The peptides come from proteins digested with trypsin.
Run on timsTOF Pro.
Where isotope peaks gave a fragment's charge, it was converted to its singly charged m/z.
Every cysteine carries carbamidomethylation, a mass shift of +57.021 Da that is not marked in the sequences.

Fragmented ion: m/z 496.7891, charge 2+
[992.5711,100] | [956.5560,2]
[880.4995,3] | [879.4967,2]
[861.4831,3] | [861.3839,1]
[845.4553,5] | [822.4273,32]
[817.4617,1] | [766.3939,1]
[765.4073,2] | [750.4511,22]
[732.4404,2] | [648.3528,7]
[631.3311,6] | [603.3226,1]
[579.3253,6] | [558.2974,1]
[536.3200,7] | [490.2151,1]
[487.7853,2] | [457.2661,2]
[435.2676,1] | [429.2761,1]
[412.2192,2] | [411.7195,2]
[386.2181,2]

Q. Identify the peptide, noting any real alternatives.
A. LEK[hydroxyisobutyryl]TLFR - high, 90%

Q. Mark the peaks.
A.
y_3	435.2676
y_4	536.3200
y_5	750.4511
y_6	879.4967
b_3	457.2661
y_5-H2O	732.4404
y_6-H2O	861.4831
precursor-H2O++	487.7853

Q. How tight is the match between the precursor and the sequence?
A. We calculate m/z 496.7924, so the error is -6.6 ppm.